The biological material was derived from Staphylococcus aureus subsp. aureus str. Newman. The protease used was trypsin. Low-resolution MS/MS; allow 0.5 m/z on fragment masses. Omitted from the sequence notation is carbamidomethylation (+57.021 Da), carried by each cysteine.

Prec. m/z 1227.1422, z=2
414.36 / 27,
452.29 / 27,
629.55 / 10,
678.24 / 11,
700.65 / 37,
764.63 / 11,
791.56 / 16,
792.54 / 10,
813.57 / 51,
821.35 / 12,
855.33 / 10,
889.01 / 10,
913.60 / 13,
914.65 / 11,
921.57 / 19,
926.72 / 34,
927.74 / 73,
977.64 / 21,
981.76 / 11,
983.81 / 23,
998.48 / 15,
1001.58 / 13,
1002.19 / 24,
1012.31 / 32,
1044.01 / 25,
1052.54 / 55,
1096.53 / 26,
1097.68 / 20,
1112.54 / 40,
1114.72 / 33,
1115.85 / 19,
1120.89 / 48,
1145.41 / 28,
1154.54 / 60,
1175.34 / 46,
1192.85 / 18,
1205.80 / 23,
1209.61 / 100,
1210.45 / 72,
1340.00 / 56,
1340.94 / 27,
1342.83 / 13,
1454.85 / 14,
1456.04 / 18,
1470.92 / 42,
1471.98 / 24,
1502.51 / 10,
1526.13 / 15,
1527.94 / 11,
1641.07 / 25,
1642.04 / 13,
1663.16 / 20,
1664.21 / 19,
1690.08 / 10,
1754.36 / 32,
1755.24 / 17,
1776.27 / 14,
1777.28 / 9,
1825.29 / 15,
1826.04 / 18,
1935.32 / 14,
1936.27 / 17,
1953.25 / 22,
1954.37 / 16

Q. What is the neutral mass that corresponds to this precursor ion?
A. That works out to 2452.270 Da: (m/z − 1.00728) × 2.

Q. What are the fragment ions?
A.
414.36  y4
452.29  b5
629.55  y6
700.65  y7
764.63  b15++
791.56  b8
792.54  b8 M+1
813.57  y8
821.35  b16++
926.72  y9
981.76  b10-H2O
983.81  y10
1052.54  y20++
1096.53  b11-H2O
1097.68  b11-H2O M+1
1112.54  y11
1114.72  b11
1115.85  b11 M+1
1120.89  y21++
1154.54  b23++
1340.00  y13
1340.94  y13 M+1
1454.85  y14
1470.92  b14
1471.98  b14 M+1
1526.13  y15
1527.94  b15
1641.07  b16
1642.04  b16 M+1
1663.16  y16
1664.21  y16 M+1
1776.27  y17
1777.28  y17 M+1
1825.29  b18
1953.25  b19
1954.37  b19 M+1

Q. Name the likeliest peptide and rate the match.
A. GGVHTPELHADNLEGILAQSPGLK
ID confidence: 99%

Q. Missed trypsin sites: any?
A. Missed sites: 0.

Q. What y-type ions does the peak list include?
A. y4, y6, y7, y8, y9, y10, y11, y13, y14, y15, y16, y17, y20 and y21.

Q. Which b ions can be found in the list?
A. b5, b8, b11, b14, b15, b16, b18, b19 and b23.

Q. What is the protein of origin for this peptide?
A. Pyruvate dehydrogenase E1 component subunit beta (pdhB, P0A0A3), residues 121 to 144; the same sequence is also encoded elsewhere (other genes: 3).